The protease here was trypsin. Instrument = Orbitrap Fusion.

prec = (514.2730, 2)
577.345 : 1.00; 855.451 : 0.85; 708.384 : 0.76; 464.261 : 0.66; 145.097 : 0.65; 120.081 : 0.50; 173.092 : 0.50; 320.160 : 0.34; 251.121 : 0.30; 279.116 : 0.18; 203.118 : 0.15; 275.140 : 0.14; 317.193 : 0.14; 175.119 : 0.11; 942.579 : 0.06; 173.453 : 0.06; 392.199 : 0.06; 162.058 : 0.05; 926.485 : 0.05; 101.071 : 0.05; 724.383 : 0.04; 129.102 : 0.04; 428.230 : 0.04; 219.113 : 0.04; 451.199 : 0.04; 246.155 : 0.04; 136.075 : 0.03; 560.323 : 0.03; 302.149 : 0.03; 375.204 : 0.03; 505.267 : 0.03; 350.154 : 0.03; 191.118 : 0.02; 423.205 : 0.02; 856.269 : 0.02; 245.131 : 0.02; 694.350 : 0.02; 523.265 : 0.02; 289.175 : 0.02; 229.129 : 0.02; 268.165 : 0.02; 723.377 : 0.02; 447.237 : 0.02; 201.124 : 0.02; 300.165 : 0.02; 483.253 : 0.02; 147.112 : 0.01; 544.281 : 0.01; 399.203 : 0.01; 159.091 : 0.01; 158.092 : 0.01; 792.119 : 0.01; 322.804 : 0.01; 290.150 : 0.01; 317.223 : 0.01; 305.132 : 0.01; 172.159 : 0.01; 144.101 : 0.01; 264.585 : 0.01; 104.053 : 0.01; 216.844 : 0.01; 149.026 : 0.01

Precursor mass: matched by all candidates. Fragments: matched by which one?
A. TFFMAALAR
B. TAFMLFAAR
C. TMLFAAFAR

Answer: B

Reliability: 99%
Annotated peaks: 577.345: y5, 855.451: y7, 708.384: y6, 464.261: y4, 145.097: a2, 120.081: Imm-F, 173.092: b2, 320.160: b3, 251.121: FM-CO internal, 279.116: FM internal, 317.193: y3, 175.119: y1, 392.199: FML internal, 926.485: y8, 428.230: y7++, 219.113: AF internal, 451.199: b4, 246.155: y2, 560.323: y5-NH3, 302.149: b3-H2O, 505.267: precursor-H2O++, 350.154: AFM internal, 191.118: AF-CO internal, 423.205: a4, 245.131: ML internal, 289.175: y5++, 229.129: y2-NH3, 447.237: y4-NH3, 300.165: y3-NH3, 158.092: y1-NH3, 290.150: FAA internal, 104.053: Imm-M